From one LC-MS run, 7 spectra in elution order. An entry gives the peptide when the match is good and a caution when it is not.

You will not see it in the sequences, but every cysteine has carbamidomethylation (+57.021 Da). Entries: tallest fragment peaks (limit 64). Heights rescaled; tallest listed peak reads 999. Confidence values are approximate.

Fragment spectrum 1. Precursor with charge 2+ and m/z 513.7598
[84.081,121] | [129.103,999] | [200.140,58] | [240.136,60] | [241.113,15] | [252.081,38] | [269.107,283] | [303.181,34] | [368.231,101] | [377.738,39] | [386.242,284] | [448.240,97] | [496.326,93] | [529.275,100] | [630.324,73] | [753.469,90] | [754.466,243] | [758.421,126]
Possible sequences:
#1 MHKTPEQR | 99%
Annotation:
[84.081,121] [imm. K-NH3] | [129.103,999] [unknown] | [200.140,58] [unknown] | [240.136,60] [unknown] | [241.113,15] [a2+] | [252.081,38] [unknown] | [269.107,283] [b2+] | [303.181,34] [y2+] | [368.231,101] [unknown] | [377.738,39] [unknown] | [386.242,284] [unknown] | [448.240,97] [y7++] | [496.326,93] [unknown] | [529.275,100] [y4+] | [630.324,73] [y5+] | [753.469,90] [unknown] | [754.466,243] [unknown] | [758.421,126] [y6+]

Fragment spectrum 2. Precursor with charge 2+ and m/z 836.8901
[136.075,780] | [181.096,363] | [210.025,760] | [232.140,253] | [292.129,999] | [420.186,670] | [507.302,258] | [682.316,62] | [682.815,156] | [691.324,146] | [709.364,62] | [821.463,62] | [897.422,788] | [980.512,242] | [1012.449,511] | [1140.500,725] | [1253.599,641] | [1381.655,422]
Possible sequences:
#1 YQQLQDGMSDFKGR | 99%
Annotation:
[136.075,780] [imm. Y] | [181.096,363] [unknown] | [210.025,760] [unknown] | [232.140,253] [y2+] | [292.129,999] [b2+] | [420.186,670] [b3+] | [507.302,258] [y4+] | [682.316,62] [y12-H2O++] | [682.815,156] [y12-NH3++] | [691.324,146] [y12++] | [709.364,62] [y6+] | [821.463,62] [unknown] | [897.422,788] [y8+] | [980.512,242] [unknown] | [1012.449,511] [y9+] | [1140.500,725] [y10+] | [1253.599,641] [y11+] | [1381.655,422] [y12+]

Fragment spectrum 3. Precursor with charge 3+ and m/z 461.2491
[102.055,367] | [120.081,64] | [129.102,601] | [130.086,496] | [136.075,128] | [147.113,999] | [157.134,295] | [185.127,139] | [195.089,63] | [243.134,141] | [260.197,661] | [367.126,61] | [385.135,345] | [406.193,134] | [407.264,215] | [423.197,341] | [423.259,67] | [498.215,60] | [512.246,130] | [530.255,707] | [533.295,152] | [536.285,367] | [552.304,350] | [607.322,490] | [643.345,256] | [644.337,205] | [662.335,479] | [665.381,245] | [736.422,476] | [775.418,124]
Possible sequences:
#1 GHLDIALEDGTIK | 50%
#2 GHLDIALEDGTLK | 50%
Annotation, assuming the first:
[102.055,367] [imm. E] | [120.081,64] [unknown] | [129.102,601] [y1-H2O+] | [130.086,496] [y1-NH3+] | [136.075,128] [unknown] | [147.113,999] [y1+] | [157.134,295] [int. IA-CO] | [185.127,139] [int. IA] | [195.089,63] [b2+] | [243.134,141] [int. LE] | [260.197,661] [y2+] | [367.126,61] [unknown] | [385.135,345] [unknown] | [406.193,134] [unknown] | [407.264,215] [unknown] | [423.197,341] [b4+] | [423.259,67] [unknown] | [498.215,60] [unknown] | [512.246,130] [unknown] | [530.255,707] [unknown] | [533.295,152] [y5+] | [536.285,367] [b5+] | [552.304,350] [unknown] | [607.322,490] [b6+] | [643.345,256] [unknown] | [644.337,205] [unknown] | [662.335,479] [y6+] | [665.381,245] [unknown] | [736.422,476] [unknown] | [775.418,124] [y7+]

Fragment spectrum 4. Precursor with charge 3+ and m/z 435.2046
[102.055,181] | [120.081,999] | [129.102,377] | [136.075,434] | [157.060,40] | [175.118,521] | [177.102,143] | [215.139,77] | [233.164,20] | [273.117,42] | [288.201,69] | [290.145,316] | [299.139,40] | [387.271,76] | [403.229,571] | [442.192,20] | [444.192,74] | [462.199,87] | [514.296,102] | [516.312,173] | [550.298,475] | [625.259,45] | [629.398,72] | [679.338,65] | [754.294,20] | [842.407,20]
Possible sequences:
#1 SDKMYEFLDR | 99%
Annotation:
[102.055,181] [imm. E] | [120.081,999] [imm. F] | [129.102,377] [unknown] | [136.075,434] [imm. Y] | [157.060,40] [unknown] | [175.118,521] [y1+] | [177.102,143] [unknown] | [215.139,77] [unknown] | [233.164,20] [unknown] | [273.117,42] [y2-NH3+] | [288.201,69] [unknown] | [290.145,316] [y2+] | [299.139,40] [unknown] | [387.271,76] [unknown] | [403.229,571] [y3+] | [442.192,20] [b7-H2O++] | [444.192,74] [b4-H2O+] | [462.199,87] [b4+] | [514.296,102] [unknown] | [516.312,173] [unknown] | [550.298,475] [y4+] | [625.259,45] [b5+] | [629.398,72] [unknown] | [679.338,65] [y5+] | [754.294,20] [unknown] | [842.407,20] [y6+]

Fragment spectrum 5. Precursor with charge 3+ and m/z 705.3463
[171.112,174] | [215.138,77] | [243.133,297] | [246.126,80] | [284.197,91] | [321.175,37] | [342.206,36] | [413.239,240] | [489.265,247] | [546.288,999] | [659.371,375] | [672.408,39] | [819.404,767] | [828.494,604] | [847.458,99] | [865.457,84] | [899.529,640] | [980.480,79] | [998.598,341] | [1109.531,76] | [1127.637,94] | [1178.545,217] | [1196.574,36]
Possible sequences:
#1 ELMHLGLADESVCIGPASSK | 99%
Annotation:
[171.112,174] [int. LG] | [215.138,77] [a2+] | [243.133,297] [b2+] | [246.126,80] [unknown] | [284.197,91] [int. LGL] | [321.175,37] [y3+] | [342.206,36] [unknown] | [413.239,240] [unknown] | [489.265,247] [y5+] | [546.288,999] [y6+] | [659.371,375] [y7+] | [672.408,39] [unknown] | [819.404,767] [y8+] | [828.494,604] [unknown] | [847.458,99] [b8-H2O+] | [865.457,84] [b8+] | [899.529,640] [unknown] | [980.480,79] [b9+] | [998.598,341] [unknown] | [1109.531,76] [b10+] | [1127.637,94] [unknown] | [1178.545,217] [b11-H2O+] | [1196.574,36] [b11+]

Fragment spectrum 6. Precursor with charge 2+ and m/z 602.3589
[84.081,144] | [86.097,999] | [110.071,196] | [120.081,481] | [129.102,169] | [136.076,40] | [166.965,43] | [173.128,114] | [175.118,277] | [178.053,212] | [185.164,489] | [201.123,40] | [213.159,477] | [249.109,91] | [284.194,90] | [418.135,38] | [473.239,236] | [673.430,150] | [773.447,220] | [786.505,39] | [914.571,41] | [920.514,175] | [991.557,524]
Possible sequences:
#1 VLAFSGLVEIR | 90%
Annotation:
[84.081,144] [unknown] | [86.097,999] [imm. L/I] | [110.071,196] [unknown] | [120.081,481] [imm. F] | [129.102,169] [unknown] | [136.076,40] [unknown] | [166.965,43] [unknown] | [173.128,114] [unknown] | [175.118,277] [y1+] | [178.053,212] [unknown] | [185.164,489] [a2+] | [201.123,40] [unknown] | [213.159,477] [b2+] | [249.109,91] [unknown] | [284.194,90] [b3+] | [418.135,38] [unknown] | [473.239,236] [unknown] | [673.430,150] [unknown] | [773.447,220] [y7+] | [786.505,39] [unknown] | [914.571,41] [unknown] | [920.514,175] [y8+] | [991.557,524] [y9+]

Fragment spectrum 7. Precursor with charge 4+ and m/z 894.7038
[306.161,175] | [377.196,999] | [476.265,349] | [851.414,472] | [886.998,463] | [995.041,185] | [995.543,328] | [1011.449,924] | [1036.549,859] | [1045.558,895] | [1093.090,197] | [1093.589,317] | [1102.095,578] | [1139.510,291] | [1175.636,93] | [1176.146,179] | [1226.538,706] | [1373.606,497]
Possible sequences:
#1 KYGVTLLLSSQRPSEISETIFSQCNNFVAMR | 90%
Annotation:
[306.161,175] [y2+] | [377.196,999] [y3+] | [476.265,349] [y4+] | [851.414,472] [y7+] | [886.998,463] [b16++] | [995.041,185] [b18++] | [995.543,328] [b18++ 13C] | [1011.449,924] [y8+] | [1036.549,859] [b19-H2O++] | [1045.558,895] [b19++] | [1093.090,197] [b20-H2O++] | [1093.589,317] [b20-NH3++] | [1102.095,578] [b20++] | [1139.510,291] [y9+] | [1175.636,93] [b21++] | [1176.146,179] [b21++ 13C] | [1226.538,706] [y10+] | [1373.606,497] [y11+]

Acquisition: Sample organism: Pseudomonas putida KT2440. Sample conditions: strain: PaW85 (KT2440 isogenic); material: whole cells; genotype: wild type; medium: M9 glucose + casamino acids; time: mid-log phase. Enzyme used for proteolysis: trypsin. Analysis was carried out on LTQ Orbitrap XL.